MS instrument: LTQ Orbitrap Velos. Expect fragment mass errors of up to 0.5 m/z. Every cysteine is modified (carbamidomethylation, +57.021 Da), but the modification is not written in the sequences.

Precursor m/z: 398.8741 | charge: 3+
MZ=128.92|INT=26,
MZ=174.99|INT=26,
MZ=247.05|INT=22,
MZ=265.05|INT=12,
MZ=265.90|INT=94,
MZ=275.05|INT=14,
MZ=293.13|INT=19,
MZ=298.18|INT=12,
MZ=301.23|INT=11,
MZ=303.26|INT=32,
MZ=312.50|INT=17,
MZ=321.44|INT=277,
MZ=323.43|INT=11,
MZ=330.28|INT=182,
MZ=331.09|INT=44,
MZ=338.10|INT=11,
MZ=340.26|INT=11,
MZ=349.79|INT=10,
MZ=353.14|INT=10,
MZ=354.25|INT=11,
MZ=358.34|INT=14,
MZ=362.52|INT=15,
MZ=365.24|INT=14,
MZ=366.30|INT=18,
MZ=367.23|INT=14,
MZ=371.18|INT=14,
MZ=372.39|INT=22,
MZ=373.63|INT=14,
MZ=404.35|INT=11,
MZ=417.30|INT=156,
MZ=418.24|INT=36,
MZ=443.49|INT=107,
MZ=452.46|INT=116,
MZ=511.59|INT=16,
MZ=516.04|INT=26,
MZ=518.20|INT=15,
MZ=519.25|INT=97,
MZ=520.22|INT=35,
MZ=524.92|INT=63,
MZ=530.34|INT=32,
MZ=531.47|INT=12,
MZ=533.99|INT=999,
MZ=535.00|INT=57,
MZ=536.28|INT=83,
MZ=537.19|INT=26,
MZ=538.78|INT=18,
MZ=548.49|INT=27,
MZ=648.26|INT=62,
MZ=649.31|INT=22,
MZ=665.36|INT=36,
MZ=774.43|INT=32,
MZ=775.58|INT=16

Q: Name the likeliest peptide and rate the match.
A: KRY[Phospho]HLLER 0.90

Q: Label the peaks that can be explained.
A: y7^2+ 533.99 | y3 417.30 | y4^2+ 265.90 | y7-H2O^2+ 524.92 | b4-NH3 648.26 | b4 665.36 | y3 isotope 418.24 | y4 530.34 | y1 174.99 | b4-NH3 isotope 649.31 | y4 isotope 531.47

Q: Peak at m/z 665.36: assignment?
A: The ion at m/z 665.36 is b4, corresponding to the first 4 residues (KRYH), charge 1+.